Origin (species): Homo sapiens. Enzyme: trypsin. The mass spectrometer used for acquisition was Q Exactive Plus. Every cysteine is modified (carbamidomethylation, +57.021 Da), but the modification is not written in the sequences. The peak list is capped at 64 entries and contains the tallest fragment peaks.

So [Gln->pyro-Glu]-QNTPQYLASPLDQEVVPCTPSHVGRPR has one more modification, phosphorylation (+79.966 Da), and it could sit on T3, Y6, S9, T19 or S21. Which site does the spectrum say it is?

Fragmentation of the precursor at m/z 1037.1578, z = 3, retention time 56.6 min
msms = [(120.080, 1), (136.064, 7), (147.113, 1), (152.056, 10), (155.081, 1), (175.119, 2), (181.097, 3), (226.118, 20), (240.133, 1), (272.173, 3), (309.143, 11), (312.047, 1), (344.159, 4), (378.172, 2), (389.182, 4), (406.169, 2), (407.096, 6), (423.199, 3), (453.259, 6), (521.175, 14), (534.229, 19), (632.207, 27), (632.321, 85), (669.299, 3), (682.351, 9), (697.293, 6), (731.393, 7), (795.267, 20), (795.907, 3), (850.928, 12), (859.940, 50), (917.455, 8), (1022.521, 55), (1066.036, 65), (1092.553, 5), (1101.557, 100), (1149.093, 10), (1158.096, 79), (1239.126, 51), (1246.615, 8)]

Localization to T3 is in line with b3 at 407.096 and b5 at 632.207; localization to Y6 is not. T3 fits y19++ at 1066.036, y20++ at 1101.557 and y21++ at 1158.096; the alternative, S9, fails to. When tested against y11++ at 632.321, y20++ at 1101.557 and y21++ at 1158.096, the placement at T3 holds and the placement at T19 does not. Site assignment: T3 ([Gln->pyro-Glu]-QNT[Phospho]PQYLASPLDQEVVPCTPSHVGRPR).

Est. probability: 0.99
Matched peaks: y1 = 175.119, int PQ = 226.118, y2 = 272.173, int PQY = 389.182, b4-H3PO4 = 406.169, b3 = 407.096, int TPSH = 423.199, y8++ = 453.259, int NT[Phospho]PQ = 521.175, b5-H3PO4 = 534.229, b5 = 632.207, y11++ = 632.321, b6-H3PO4 = 697.293, y13++ = 731.393, b6 = 795.267, y14++ = 795.907, y15-H2O++ = 850.928, y15++ = 859.940, y16++ = 917.455, y18++ = 1022.521, y19++ = 1066.036, y20-H2O++ = 1092.553, y20++ = 1101.557, y21-H2O++ = 1149.093, y21++ = 1158.096, y11-NH3 = 1246.615